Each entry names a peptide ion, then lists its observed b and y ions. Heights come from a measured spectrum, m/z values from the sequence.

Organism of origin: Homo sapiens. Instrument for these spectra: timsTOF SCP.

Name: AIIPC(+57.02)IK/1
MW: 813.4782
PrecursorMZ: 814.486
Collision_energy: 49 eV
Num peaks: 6
260.197 23 y2
420.228 22 y3
517.280 100 y4
555.296 14 b5
630.364 24 y5
668.380 21 b6

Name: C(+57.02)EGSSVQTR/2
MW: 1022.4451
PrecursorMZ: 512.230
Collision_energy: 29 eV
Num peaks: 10
276.167 39 y2
290.081 18 b2
347.102 15 b3
404.225 68 y3
503.294 23 y4
521.166 6 b5
590.326 74 y5
677.358 33 y6
734.379 100 y7
863.422 49 y8

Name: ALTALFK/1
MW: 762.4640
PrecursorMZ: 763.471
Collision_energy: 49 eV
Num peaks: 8
286.176 66 b3
294.181 51 y2
357.213 32 b4
407.265 43 y3
470.297 24 b5
478.302 100 y4
579.350 71 y5
692.434 23 y6

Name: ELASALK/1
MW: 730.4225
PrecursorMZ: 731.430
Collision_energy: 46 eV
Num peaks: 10
243.134 79 b2
260.197 74 y2
314.171 62 b3
331.234 100 y3
401.203 29 b4
418.266 57 y4
472.240 97 b5
489.303 45 y5
585.324 71 b6
602.387 41 y6

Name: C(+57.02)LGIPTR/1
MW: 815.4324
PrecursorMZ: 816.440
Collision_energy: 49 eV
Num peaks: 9
274.122 45 b2
331.143 59 b3
373.219 58 y3
444.228 100 b4
486.303 54 y4
541.280 81 b5
543.325 88 y5
642.328 19 b6
656.409 62 y6

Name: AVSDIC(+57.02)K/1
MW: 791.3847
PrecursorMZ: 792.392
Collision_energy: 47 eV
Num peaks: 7
307.143 46 y2
373.172 60 b4
420.228 47 y3
486.256 100 b5
535.254 50 y4
622.286 33 y5
721.355 46 y6

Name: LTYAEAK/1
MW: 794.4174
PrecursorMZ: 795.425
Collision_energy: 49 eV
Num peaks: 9
218.150 67 y2
347.193 83 y3
378.202 44 b3
418.230 42 y4
449.239 81 b4
578.282 67 b5
581.293 100 y5
649.319 41 b6
682.341 47 y6

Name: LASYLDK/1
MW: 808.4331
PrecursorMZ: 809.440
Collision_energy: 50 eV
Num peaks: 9
262.140 46 y2
272.160 44 b3
375.224 37 y3
435.224 100 b4
538.287 66 y4
548.308 31 b5
625.319 93 y5
663.335 29 b6
696.356 31 y6

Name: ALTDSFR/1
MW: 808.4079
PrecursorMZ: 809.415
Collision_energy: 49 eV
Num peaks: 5
322.187 41 y2
401.203 88 b4
409.219 100 y3
524.246 42 y4
625.294 68 y5